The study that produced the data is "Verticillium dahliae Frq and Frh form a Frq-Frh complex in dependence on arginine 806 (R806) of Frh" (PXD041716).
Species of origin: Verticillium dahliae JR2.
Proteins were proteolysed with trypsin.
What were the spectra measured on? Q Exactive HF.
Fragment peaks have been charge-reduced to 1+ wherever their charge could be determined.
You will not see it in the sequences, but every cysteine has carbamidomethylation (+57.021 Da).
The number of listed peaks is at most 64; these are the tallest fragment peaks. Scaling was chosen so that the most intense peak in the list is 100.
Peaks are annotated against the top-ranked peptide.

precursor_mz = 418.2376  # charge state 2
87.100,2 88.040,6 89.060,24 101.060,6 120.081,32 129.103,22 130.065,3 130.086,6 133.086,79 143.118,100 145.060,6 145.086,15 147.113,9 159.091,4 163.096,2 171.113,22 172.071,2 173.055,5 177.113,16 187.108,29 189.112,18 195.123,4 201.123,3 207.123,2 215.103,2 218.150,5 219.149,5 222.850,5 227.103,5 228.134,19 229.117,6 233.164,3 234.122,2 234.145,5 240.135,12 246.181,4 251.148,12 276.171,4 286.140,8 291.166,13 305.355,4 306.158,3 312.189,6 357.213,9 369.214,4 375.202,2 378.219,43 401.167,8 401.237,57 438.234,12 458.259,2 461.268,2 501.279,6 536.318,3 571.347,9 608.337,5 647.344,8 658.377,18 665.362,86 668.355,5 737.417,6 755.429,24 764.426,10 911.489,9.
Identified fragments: 120.081 is immonium F, 129.103 is y1-H2O, 130.086 is y1-NH3, 143.118 is a2, 147.113 is y1, 171.113 is b2, 228.134 is b3, 234.145 is y2, 291.166 is y3, 375.202 is int. GGLF, 438.234 is y4, 608.337 is y6, 647.344 is y7-H2O, 665.362 is y7
Best hit: GLGGLFGSK, 99%
PTMs: none; Share of listed intensity explained: 39%; Backbone bonds with an ion: 6 of 8